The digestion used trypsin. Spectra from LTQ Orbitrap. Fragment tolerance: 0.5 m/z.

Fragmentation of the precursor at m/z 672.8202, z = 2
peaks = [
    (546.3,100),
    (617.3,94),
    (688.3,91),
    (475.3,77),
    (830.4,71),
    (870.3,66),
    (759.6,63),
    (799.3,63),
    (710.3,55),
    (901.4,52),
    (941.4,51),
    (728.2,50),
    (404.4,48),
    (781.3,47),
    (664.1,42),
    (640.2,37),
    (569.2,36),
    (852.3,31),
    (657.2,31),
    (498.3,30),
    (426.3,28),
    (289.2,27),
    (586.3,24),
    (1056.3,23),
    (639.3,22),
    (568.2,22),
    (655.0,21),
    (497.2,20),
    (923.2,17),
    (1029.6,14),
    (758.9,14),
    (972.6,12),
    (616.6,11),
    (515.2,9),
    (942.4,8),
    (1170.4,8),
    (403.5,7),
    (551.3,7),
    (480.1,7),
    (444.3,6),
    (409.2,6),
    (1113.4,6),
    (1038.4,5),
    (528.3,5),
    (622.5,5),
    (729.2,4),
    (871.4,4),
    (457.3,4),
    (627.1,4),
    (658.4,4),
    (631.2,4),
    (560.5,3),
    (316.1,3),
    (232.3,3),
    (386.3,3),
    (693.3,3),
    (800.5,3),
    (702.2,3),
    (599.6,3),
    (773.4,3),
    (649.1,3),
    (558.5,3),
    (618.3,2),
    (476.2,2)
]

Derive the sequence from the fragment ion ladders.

The precursor's neutral mass is 1343.626 Da, given m/z 672.8202 and charge 2+.

y series, read from the C-terminus, beginning at water plus a proton (19.018):
y2 232.3: +213.3 = a gap (could be G + R, or N + V, in either order)
y3 289.2: +56.9 = G
y4 404.4: +115.2 = D
y5 475.3: +70.9 = A
y6 546.3: +71.0 = A
y7 617.3: +71.0 = A
y8 688.3: +71.0 = A
y9 759.6: +71.3 = A
y10 830.4: +70.8 = A
y11 901.4: +71.0 = A
y12 972.6: +71.2 = A
y13 1029.6: +57.0 = G
Subtracting the last y ion from MH+: 315.0 = a gap (could be E + W, in either order)

b ladder, read from the N-terminal end, beginning with a proton (1.007):
b 316.1: +315.1 = a gap (could be E + W, in either order)
b 444.3: +128.2 = a gap (could be K/Q, or A + G, in either order)
b 515.2: +70.9 = A
b 586.3: +71.1 = A
b 657.2: +70.9 = A
b 728.2: +71.0 = A
b 799.3: +71.1 = A
b 870.3: +71.0 = A
b 941.4: +71.1 = A
b 1056.3: +114.9 = D
b 1113.4: +57.1 = G
b 1170.4: +57.0 = G
Taking water and the last b ion from MH+ leaves 156.2 = R

These singly charged ions give only part of the sequence: {315.1}GAAAAAAAADGGR.

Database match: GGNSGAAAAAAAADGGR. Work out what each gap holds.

315.1: GGNS, 315.118 by calculation
The peptide's calculated mass is 1343.618 Da.

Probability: 90%
Annotated peaks:
y2 +GR	232.3
y3 +G	289.2
y4 +D	404.4
y5 +A	475.3
y6 +A	546.3
y7 +A	617.3
y8 +A	688.3
y9 +A	759.6
y10 +A	830.4
y11 +A	901.4
y12 +A	972.6
y13 +G	1029.6
b4	316.1
b6 +GA	444.3
b7 +A	515.2
b8 +A	586.3
b9 +A	657.2
b10 +A	728.2
b11 +A	799.3
b12 +A	870.3
b13 +A	941.4
b14 +D	1056.3
b15 +G	1113.4
b16 +G	1170.4
y4-H2O	386.3
y5-H2O	457.3
y6-H2O	528.3
b6-H2O	426.3
b7-H2O	497.2
b7-NH3	498.3
b8-H2O	568.2
b9-H2O	639.3
b10-H2O	710.3
b11-H2O	781.3
b12-H2O	852.3
b13-H2O	923.2
b14-H2O	1038.4
precursor-H2O^2	664.1
y5 isotope	476.2
y7 isotope	618.3
b9 isotope	658.4
b10 isotope	729.2
b12 isotope	871.4
b13 isotope	942.4